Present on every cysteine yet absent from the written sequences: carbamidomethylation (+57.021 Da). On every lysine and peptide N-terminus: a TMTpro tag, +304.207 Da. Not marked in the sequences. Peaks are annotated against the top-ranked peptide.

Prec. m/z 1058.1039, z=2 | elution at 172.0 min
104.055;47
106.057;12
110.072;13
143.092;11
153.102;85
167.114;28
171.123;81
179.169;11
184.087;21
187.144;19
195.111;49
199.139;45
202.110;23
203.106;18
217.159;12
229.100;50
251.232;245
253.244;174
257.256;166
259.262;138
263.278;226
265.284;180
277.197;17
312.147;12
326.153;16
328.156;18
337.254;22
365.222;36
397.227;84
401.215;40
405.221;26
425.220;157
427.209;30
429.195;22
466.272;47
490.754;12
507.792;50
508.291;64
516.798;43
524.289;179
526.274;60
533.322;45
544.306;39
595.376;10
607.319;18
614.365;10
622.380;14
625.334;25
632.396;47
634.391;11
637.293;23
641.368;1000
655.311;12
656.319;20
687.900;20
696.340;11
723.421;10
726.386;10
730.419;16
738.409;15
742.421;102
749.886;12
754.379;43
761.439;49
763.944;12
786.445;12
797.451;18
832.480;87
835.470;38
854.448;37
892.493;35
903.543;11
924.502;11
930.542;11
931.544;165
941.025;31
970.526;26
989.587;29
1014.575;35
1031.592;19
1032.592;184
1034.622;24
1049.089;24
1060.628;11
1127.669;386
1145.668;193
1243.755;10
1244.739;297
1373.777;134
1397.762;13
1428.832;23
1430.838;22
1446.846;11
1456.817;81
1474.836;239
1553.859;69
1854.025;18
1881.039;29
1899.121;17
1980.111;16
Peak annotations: {"y2+": 217.159, "y5+": 544.306, "y6+": 641.368, "y7+": 742.421, "y9+": 970.526, "b2+": 533.322, "b3+": 632.396, "b4+": 761.439, "b5+": 832.480, "b6+": 931.544, "b7+": 1032.592, "b8+": 1145.668, "b9+": 1244.739, "b10+": 1373.777, "b11+": 1474.836, "b7-H2O+": 1014.575, "b8-H2O+": 1127.669, "b11-H2O+": 1456.817, "b12-H2O+": 1553.859, "b15-H2O+": 1881.039, "b16-H2O+": 1980.111, "a6+": 903.543, "a11+": 1446.846, "prec-H2O++": 1049.089, "int. PM": 229.100, "int. PPM": 326.153, "int. PPMV": 425.220, "int. PPMVV": 524.289, "immonium M": 104.055}
Peptide candidates:
#1 EVVEAVTIVETPPMVVV - 99%
Molecular formula: C90[13C]7H164N18[15N]2O29S | Calculated mass: 2114.1869 Da | Error: +3.0 ppm | Explained intensity: 57% | Bonds covered: 12 of 16 | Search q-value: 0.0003 | Source protein: Large ribosomal subunit protein uL3 (Rpl3, A0A8C2MUL9) | Protein's organism: Cricetulus griseus | Observed mass: 2114.193 Da | Residues the ladder does not order: E1-V2, P13-V15

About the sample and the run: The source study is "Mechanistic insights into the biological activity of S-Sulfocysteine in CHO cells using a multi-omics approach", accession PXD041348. Biological source: Cricetulus griseus. Recorded for this sample: run type: fraction series; strain: CHO-K1 GS; material: cells; extract: tryptic peptides, high pH reversed-phase fraction; fraction: fraction 2. Protease used: trypsin. Instrument: timsTOF Pro.